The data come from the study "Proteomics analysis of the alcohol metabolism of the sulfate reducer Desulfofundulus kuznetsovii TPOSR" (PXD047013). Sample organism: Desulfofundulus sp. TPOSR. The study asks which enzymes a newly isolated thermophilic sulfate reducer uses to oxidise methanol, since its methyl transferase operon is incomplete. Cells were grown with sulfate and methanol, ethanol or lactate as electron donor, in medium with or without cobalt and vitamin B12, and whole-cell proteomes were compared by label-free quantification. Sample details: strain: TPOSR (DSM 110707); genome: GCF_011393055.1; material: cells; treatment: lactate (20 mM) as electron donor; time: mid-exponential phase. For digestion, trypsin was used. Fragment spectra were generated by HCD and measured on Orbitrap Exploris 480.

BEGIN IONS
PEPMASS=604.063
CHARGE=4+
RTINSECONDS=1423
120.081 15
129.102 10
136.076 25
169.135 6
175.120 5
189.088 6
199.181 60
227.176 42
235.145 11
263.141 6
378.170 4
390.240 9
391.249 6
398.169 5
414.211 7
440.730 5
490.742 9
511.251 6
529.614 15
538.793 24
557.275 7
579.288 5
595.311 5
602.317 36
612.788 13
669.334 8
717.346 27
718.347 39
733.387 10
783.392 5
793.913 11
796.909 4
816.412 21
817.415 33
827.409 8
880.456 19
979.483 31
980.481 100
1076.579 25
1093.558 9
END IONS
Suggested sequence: SEKPHFTPGDQLPVFETEKAR (0.90)
PTMs: none
Formula: C108H165N29O34
Calculated mass: 2412.2074 Da
Matched intensity: 28%
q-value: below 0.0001
Protein match: Predicted amidohydrolase (SAMN02745219_02500, A0A1M6J4A2)
Precursor neutral mass: 2412.223 Da
Order not fixed by the main ion series: S1-H5, F6-T7, P8-Q11, P13-V14, E16-A20
Assignments: y9 (1076.579) | y9++ (538.793) | y7 (880.456) | immonium F (120.081) | y14+++ (529.614) | b11++ (612.788) | y14++ (793.913) | y6 (733.387) | b12++ (669.334) | b7 (827.409) | b7++ (414.211) | int. PGDQL (511.251) | a2 (189.088) | b5 (579.288) | int. PGDQ (398.169) | y7++ (440.730) | y1 (175.120) | int. FET (378.170)
Probable second peptide in the scan: LLYVDPATGEK, charge 2, m/z 603.33; its peaks: b2 (227.176) | b3 (390.240) | y6 (602.317) | y7 (717.346) | y8 (816.412) | y9 (979.483)